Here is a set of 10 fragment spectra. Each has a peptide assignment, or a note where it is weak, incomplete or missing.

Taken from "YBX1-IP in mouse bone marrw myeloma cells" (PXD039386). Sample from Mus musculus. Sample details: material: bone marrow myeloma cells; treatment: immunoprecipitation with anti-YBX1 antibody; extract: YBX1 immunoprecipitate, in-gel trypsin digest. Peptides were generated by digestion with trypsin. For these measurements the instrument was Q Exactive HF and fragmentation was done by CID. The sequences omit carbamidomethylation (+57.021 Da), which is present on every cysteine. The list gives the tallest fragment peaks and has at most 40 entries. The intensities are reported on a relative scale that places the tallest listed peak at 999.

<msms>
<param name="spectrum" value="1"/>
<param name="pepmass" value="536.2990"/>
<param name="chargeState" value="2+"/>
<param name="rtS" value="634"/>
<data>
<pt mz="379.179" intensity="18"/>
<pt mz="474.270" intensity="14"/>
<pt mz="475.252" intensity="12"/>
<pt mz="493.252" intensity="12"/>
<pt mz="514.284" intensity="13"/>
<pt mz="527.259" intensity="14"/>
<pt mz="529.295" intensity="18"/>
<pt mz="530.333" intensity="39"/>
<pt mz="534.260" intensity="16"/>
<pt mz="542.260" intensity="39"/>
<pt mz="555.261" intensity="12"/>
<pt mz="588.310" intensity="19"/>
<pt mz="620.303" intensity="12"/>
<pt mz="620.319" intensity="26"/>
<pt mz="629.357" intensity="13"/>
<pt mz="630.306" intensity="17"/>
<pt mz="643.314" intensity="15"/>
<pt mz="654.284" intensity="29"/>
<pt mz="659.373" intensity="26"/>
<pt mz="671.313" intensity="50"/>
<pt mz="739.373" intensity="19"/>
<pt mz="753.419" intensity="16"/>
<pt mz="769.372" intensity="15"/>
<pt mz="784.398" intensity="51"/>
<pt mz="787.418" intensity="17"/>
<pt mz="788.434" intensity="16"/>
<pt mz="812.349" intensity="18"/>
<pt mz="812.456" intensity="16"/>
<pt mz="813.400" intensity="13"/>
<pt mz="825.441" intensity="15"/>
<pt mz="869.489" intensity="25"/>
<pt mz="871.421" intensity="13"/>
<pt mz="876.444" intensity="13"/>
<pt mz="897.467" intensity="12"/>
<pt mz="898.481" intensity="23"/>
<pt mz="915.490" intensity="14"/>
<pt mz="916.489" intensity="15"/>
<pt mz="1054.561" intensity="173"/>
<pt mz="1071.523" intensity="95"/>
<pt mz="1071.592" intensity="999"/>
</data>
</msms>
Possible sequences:
* RQQEEILR [almost certain, 99%]
Assigned peaks: 530.333 (y(4)) | 542.260 (b(4)) | 643.314 (a(5)) | 654.284 (b(5)-NH3) | 659.373 (y(5)) | 671.313 (b(5)) | 784.398 (b(6)) | 787.418 (y(6)) | 869.489 (a(7)) | 897.467 (b(7)) | 898.481 (y(7)-NH3) | 915.490 (y(7)) | 916.489 (y(7) 13C) | 1071.592 (prec)

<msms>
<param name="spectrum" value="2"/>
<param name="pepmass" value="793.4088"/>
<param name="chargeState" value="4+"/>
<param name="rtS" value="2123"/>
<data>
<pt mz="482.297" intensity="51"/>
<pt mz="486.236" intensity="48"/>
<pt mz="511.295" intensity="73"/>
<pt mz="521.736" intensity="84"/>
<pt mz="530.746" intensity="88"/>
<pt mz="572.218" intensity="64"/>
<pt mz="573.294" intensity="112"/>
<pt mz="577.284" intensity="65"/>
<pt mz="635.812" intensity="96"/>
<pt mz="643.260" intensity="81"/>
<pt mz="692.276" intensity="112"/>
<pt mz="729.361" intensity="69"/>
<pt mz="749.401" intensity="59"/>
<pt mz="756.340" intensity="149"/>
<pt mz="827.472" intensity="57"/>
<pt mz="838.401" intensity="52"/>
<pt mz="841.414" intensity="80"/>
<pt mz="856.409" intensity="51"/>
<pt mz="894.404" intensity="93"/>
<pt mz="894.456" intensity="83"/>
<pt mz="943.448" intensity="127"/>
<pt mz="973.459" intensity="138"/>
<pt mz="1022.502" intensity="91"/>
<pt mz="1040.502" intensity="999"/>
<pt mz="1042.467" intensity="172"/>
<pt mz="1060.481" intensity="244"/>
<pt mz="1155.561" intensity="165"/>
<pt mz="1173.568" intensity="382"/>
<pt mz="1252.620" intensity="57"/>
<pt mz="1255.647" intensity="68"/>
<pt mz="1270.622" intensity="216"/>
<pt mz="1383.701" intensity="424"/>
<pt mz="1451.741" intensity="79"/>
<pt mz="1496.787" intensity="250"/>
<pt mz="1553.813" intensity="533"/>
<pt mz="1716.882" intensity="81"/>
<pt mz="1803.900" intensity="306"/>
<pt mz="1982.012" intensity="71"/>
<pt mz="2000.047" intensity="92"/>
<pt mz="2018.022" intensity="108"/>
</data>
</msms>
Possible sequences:
* SHQDSHPLASLPLLGYSLTIPSESENIHK [almost certain, 99%]
Assigned peaks: 482.297 (internal PLASL) | 511.295 (y(4)) | 521.736 (b(10)-H2O^2) | 530.746 (b(10)^2) | 635.812 (b(12)^2) | 692.276 (b(6)) | 838.401 (y(7)-H2O) | 856.409 (y(7)) | 894.456 (y(16)^2) | 943.448 (y(8)) | 973.459 (b(9)) | 1022.502 (y(9)-H2O) | 1040.502 (y(9)) | 1042.467 (b(10)-H2O) | 1060.481 (b(10)) | 1155.561 (b(11)-H2O) | 1173.568 (b(11)) | 1252.620 (b(12)-H2O) | 1270.622 (b(12)) | 1383.701 (b(13)) | 1496.787 (b(14)) | 1553.813 (b(15)) | 1716.882 (b(16)) | 1803.900 (b(17)) | 2000.047 (b(19)-H2O) | 2018.022 (b(19))

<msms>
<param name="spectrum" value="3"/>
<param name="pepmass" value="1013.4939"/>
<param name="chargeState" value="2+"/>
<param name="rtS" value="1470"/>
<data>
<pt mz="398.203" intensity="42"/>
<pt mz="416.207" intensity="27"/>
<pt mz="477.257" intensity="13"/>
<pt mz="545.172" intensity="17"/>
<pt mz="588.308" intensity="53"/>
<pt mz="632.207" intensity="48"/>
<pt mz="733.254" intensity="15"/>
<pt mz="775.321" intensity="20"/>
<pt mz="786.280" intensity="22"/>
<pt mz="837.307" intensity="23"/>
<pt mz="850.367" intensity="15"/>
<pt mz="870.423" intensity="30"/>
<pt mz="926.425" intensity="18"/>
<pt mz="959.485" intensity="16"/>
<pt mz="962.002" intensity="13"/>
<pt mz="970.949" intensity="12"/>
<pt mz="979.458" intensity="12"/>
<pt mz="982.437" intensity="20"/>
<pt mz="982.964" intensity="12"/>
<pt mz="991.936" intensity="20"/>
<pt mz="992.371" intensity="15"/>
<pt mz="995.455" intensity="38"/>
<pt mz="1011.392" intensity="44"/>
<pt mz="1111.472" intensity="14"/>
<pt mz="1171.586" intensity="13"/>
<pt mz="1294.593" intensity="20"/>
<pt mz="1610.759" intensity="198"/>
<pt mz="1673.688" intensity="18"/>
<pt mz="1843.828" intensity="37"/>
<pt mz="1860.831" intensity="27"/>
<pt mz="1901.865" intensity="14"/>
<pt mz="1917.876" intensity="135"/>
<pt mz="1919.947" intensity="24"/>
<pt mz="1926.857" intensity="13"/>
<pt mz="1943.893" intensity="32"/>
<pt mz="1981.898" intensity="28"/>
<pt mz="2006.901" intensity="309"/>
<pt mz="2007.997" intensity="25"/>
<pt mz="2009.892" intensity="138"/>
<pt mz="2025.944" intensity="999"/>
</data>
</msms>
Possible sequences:
* QSTVPPANDAWGDVPGTGTR [about even, 60%]
Assigned peaks: 398.203 (b(4)-H2O) | 416.207 (b(4)) | 588.308 (y(6)) | 1610.759 (y(16))

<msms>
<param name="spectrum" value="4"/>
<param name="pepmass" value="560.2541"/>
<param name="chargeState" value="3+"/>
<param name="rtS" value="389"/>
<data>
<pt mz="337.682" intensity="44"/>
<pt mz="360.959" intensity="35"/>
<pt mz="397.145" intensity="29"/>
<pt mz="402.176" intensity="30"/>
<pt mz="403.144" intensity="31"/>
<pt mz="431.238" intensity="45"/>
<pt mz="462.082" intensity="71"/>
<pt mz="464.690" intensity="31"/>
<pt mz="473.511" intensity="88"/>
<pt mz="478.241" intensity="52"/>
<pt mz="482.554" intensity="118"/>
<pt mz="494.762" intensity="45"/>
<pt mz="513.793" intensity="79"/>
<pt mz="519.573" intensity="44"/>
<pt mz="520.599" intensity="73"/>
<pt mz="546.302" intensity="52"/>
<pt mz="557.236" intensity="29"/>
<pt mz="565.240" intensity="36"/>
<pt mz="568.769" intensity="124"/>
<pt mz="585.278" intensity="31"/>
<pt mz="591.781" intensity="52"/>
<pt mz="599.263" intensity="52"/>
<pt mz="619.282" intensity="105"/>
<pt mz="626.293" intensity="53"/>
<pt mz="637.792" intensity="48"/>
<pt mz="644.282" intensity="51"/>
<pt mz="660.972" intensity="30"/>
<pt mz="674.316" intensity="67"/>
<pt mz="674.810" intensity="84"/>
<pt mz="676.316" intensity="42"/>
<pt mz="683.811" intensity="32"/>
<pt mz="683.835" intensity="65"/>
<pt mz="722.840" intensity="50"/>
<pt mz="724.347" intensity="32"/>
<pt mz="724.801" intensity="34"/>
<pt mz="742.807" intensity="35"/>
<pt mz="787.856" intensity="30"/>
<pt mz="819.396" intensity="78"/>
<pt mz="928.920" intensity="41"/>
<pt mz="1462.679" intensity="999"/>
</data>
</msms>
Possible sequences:
* SEPQTTSEASDKENR [highly likely, 90%]
Assigned peaks: 403.144 (internal EASD) | 546.302 (y(4)) | 568.769 (y(10)^2) | 619.282 (y(11)^2) | 644.282 (b(6)) | 674.316 (y(12)-H2O^2) | 674.810 (y(12)-NH3^2) | 722.840 (y(13)-H2O^2) | 787.856 (y(14)-NH3^2) | 819.396 (y(7)) | 1462.679 (y(13))

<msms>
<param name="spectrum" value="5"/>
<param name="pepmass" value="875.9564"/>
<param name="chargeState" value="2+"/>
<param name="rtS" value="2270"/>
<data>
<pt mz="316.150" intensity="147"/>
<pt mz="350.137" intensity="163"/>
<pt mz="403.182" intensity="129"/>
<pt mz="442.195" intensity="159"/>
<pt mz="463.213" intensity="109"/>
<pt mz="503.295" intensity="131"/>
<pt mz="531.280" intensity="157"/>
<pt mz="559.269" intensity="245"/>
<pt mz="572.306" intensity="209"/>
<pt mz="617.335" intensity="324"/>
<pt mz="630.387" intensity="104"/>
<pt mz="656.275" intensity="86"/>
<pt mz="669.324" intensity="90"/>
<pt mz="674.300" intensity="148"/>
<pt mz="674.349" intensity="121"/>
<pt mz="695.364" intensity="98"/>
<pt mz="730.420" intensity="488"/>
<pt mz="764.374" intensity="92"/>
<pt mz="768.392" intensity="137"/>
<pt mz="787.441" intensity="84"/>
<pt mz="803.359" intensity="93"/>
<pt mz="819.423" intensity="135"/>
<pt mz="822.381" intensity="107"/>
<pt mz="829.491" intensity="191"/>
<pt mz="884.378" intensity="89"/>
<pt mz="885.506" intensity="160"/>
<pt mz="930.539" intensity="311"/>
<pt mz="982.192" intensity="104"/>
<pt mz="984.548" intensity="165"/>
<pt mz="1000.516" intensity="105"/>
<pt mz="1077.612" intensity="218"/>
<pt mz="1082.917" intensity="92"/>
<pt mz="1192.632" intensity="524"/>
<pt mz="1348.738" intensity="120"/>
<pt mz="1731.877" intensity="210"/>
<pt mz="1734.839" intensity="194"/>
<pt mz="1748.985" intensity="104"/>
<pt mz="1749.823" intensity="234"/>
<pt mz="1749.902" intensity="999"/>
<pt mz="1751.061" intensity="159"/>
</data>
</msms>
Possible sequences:
* SDLSGVDFTVLNTLNR [almost certain, 99%]
Assigned peaks: 316.150 (b(3)) | 403.182 (b(4)) | 442.195 (b(5)-H2O) | 503.295 (y(4)) | 531.280 (a(6)) | 559.269 (b(6)) | 617.335 (y(5)) | 674.300 (b(7)) | 730.420 (y(6)) | 803.359 (b(8)-H2O) | 829.491 (y(7)) | 930.539 (y(8)) | 1077.612 (y(9)) | 1192.632 (y(10)) | 1348.738 (y(12))

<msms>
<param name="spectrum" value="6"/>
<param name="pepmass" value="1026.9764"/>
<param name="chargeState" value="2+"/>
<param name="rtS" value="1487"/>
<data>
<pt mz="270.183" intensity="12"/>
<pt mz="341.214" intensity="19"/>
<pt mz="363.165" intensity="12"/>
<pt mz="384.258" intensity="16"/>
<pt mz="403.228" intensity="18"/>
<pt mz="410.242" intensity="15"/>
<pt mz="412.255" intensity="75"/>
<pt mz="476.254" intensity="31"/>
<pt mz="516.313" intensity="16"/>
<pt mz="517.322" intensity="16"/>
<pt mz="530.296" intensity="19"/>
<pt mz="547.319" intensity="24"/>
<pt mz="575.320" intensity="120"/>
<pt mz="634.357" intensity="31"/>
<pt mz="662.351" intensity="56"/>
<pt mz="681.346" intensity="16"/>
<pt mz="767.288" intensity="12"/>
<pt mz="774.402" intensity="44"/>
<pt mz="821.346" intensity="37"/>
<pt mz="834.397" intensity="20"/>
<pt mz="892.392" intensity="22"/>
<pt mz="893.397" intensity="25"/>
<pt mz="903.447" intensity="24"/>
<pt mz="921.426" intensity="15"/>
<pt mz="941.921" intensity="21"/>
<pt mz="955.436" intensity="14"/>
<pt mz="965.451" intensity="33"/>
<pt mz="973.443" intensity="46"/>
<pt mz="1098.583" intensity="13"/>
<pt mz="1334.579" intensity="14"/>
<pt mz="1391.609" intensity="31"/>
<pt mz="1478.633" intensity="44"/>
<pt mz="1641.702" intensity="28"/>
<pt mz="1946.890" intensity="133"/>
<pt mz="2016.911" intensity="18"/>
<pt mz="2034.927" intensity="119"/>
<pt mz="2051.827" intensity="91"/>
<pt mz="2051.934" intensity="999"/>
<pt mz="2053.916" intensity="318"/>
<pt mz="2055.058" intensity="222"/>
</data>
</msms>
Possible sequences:
* GLVAAYSGDSDNEEELVER [almost certain, 99%]
Assigned peaks: 270.183 (b(3)) | 341.214 (b(4)) | 403.228 (y(3)) | 412.255 (b(5)) | 516.313 (y(4)) | 575.320 (b(6)) | 634.357 (a(7)) | 662.351 (b(7)) | 774.402 (y(6)) | 821.346 (y(14)^2) | 834.397 (b(9)) | 892.392 (y(16)^2) | 903.447 (y(7)) | 921.426 (b(10)) | 941.921 (y(17)^2) | 1334.579 (y(11)) | 1391.609 (y(12)) | 1478.633 (y(13)) | 1641.702 (y(14))

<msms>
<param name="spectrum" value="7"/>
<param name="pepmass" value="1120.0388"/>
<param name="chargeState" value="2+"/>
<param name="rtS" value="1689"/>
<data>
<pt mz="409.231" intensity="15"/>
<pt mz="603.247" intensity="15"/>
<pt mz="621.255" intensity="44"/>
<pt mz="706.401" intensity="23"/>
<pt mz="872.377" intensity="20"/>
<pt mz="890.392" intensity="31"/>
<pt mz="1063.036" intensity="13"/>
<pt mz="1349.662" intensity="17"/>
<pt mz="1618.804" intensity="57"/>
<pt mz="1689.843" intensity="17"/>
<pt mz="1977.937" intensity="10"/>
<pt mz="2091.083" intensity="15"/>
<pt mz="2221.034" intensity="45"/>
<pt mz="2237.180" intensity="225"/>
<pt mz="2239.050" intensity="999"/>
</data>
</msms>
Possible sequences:
* DFASEAPTAPLSDACPLSPHR [highly likely, 90%]
Assigned peaks: 409.231 (y(3)) | 603.247 (b(6)-H2O) | 621.255 (b(6)) | 706.401 (y(6)) | 872.377 (b(9)-H2O) | 890.392 (b(9)) | 1349.662 (y(12)) | 1618.804 (y(15)) | 1689.843 (y(16)) | 2239.050 (prec)

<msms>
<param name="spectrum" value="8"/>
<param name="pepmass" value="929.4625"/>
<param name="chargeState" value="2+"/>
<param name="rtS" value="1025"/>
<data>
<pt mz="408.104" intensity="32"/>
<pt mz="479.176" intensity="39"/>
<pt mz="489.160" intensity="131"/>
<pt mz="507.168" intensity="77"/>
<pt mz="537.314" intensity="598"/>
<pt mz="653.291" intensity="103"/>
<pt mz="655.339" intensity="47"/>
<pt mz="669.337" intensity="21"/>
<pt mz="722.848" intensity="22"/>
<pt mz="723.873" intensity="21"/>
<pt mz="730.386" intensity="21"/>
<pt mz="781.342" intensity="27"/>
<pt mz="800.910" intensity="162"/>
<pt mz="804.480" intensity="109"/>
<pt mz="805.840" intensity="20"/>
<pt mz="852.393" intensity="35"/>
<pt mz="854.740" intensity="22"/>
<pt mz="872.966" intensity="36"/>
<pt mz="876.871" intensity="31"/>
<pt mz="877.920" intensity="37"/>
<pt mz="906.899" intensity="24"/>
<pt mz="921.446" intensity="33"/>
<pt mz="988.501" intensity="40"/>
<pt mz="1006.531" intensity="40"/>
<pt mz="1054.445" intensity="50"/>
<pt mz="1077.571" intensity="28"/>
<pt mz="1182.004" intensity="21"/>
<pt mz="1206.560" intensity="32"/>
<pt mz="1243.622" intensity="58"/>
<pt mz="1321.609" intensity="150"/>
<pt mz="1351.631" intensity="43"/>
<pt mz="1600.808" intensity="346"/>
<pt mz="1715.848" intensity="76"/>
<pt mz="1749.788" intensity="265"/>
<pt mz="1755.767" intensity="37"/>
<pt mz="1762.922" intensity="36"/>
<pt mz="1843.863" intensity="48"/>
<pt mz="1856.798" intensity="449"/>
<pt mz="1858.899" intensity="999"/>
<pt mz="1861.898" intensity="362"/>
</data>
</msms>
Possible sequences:
* AADPGPGSGAASDPAVPPPAR [highly likely, 90%]
Assigned peaks: 537.314 (y(5)) | 653.291 (b(8)) | 723.873 (y(16)^2) | 781.342 (b(10)) | 800.910 (y(18)^2) | 804.480 (y(8)) | 852.393 (b(11)) | 1006.531 (y(10)) | 1054.445 (b(13)) | 1077.571 (y(11)) | 1321.609 (b(16)) | 1600.808 (y(18)) | 1715.848 (y(19))

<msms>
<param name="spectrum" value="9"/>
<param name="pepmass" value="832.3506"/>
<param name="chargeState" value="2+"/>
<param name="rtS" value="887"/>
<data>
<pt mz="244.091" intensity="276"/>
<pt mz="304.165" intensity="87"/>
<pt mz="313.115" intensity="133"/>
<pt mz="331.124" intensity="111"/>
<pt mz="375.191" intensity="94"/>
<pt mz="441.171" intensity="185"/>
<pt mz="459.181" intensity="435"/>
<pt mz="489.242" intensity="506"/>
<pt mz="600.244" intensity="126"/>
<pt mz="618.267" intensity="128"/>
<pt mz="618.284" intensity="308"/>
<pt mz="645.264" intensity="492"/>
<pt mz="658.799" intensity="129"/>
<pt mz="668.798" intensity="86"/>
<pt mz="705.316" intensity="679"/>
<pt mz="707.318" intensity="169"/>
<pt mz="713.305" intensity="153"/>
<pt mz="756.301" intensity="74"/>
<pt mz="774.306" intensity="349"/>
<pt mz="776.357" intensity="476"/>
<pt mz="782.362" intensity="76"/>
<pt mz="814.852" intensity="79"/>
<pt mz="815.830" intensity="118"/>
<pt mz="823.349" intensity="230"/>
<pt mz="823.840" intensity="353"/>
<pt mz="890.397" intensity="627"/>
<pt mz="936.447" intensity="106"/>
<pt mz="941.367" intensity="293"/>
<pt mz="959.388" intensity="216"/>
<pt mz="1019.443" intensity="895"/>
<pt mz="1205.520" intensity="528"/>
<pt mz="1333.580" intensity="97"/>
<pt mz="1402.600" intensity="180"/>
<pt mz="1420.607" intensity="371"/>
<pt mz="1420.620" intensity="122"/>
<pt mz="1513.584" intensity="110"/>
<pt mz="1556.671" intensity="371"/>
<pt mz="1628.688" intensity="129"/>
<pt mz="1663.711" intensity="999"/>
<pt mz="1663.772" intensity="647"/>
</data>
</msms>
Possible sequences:
* DQSQWENASENAER [almost certain, 99%]
Assigned peaks: 244.091 (b(2)) | 304.165 (y(2)) | 313.115 (b(3)-H2O) | 331.124 (b(3)) | 441.171 (b(4)-H2O) | 459.181 (b(4)) | 489.242 (y(4)) | 618.284 (y(5)) | 645.264 (b(5)) | 705.316 (y(6)) | 756.301 (b(6)-H2O) | 774.306 (b(6)) | 776.357 (y(7)) | 823.349 (prec-H2O^2) | 823.840 (prec-NH3^2) | 890.397 (y(8)) | 941.367 (b(8)-H2O) | 959.388 (b(8)) | 1019.443 (y(9)) | 1205.520 (y(10)) | 1333.580 (y(11)) | 1402.600 (y(12)-H2O) | 1420.607 (y(12))

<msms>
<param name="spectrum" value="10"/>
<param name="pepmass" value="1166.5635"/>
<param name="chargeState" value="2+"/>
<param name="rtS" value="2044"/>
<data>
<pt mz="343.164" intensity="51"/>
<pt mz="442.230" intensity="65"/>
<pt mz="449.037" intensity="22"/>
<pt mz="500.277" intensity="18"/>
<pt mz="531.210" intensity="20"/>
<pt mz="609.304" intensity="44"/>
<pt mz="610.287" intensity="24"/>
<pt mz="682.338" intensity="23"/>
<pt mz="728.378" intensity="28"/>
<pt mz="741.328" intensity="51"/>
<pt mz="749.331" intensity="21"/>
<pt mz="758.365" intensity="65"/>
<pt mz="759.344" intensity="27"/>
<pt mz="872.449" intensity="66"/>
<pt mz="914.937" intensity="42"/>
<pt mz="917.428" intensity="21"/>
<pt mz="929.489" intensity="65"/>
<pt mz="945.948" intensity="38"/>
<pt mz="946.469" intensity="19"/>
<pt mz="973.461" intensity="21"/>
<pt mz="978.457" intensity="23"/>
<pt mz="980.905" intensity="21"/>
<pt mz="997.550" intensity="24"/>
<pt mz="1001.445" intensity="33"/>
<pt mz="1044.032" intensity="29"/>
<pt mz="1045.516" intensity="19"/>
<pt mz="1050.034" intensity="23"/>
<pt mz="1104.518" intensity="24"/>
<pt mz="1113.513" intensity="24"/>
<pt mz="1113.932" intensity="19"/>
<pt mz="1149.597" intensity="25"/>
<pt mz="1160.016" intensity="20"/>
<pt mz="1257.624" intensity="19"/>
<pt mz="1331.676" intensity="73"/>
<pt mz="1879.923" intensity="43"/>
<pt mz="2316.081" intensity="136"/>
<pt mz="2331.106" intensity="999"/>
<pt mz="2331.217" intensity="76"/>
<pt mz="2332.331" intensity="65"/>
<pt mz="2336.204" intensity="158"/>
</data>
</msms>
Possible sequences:
* ENVVGQMGWSDSLGLNNGDLAR [highly likely, 90%]
Assigned peaks: 343.164 (b(3)) | 442.230 (b(4)) | 609.304 (b(6)-H2O) | 610.287 (b(6)-NH3) | 741.328 (b(7)-NH3) | 758.365 (b(7)) | 872.449 (y(8)) | 917.428 (y(17)^2) | 929.489 (y(9)) | 945.948 (y(18)^2) | 973.461 (a(9)) | 1001.445 (b(9)) | 1331.676 (y(13))